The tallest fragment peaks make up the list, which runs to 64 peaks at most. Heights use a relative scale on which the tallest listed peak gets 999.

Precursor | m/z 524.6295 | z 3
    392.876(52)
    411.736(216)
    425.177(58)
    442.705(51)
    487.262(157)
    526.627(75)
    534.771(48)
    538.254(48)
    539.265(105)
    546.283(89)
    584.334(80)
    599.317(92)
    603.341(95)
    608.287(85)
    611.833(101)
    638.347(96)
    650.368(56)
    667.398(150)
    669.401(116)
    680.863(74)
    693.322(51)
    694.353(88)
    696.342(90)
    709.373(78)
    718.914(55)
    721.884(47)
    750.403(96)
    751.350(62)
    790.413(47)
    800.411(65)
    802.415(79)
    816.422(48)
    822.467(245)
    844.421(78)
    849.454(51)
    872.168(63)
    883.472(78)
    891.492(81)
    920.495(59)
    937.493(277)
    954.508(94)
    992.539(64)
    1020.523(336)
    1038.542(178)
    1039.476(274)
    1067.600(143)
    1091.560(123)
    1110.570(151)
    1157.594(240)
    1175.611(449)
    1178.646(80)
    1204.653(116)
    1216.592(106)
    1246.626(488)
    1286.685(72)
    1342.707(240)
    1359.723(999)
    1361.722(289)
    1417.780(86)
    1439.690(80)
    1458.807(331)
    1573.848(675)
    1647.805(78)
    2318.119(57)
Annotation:
| m/z | ion |
|---|---|
| 709.373 | y5+ |
| 822.467 | y6+ +L |
| 411.736 | y6++ |
| 937.493 | y7+ +D |
| 1038.542 | y8+ +T |
| 1175.611 | y9+ +H |
| 1246.626 | y10+ +A |
| 1359.723 | y11+ +L |
| 1458.807 | y12+ +V |
| 750.403 | b7+ |
| 1020.523 | y8-H2O+ |
| 1157.594 | y9-H2O+ |
| 1342.707 | y11-NH3+ |
| 425.177 | int(AHTD) |
Candidates, best first: {"IVLAHTDLRLFHH": "secure, 99%"}
Molecular formula: C73H114N22O17
Calculated mass: 1570.8732 Da
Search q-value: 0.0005
Taxon: Mus musculus
Measured neutral mass: 1570.867 Da

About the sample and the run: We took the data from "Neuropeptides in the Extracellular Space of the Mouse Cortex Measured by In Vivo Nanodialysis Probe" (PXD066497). The sample is from Mus musculus. Take into account that no protease digestion was applied to these peptides. Instrument used: timsTOF Pro.